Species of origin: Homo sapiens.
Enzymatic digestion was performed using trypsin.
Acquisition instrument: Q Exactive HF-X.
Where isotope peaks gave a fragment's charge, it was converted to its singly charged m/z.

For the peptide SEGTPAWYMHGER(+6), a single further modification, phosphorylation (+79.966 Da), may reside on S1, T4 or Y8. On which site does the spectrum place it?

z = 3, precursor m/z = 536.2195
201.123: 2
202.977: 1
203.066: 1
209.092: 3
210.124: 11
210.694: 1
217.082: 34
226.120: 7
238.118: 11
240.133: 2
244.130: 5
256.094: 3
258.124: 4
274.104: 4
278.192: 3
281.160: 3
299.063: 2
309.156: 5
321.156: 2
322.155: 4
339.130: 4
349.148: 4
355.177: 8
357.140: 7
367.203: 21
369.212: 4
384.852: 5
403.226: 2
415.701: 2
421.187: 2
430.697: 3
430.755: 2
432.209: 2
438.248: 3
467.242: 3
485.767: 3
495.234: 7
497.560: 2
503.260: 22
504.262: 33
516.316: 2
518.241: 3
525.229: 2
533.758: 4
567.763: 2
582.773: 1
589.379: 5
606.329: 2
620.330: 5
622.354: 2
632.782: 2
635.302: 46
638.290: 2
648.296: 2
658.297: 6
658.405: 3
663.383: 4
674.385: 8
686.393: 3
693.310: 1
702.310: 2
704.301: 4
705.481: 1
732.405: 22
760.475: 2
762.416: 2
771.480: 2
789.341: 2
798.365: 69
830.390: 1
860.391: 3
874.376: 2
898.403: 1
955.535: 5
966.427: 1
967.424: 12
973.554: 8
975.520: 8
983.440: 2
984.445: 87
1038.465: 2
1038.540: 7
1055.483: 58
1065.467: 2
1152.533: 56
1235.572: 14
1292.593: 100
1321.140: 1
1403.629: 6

The observation of b2 at 217.082 and b3 at 274.104 is consistent with T4 and inconsistent with S1. The ions y6 at 798.365, y7 at 984.445 and y8 at 1055.483 fit T4 and not Y8. The position is T4, as in SEGT(ph)PAWYMHGER(+6).

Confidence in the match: confident
Matched peaks: 367.203 is y3 +GER(+6), 504.262 is y4 +H, 635.302 is y5 +M, 798.365 is y6 +Y, 984.445 is y7 +W, 1055.483 is y8 +A, 1152.533 is y9 +P, 217.082 is b2 +SE, 274.104 is b3 +G, 966.427 is y7-H2O, 967.424 is y7-NH3, 1038.465 is y8-NH3, 567.763 is y9-H2O^2, 1235.572 is y10-H3PO4, 1292.593 is y11-H3PO4, 256.094 is b3-H2O, 357.140 is b4-H3PO4, 525.229 is b6-H3PO4, 874.376 is b8-H3PO4, 258.124 is int AW, 355.177 is int PAW, 421.187 is int AWY, 518.241 is int PAWY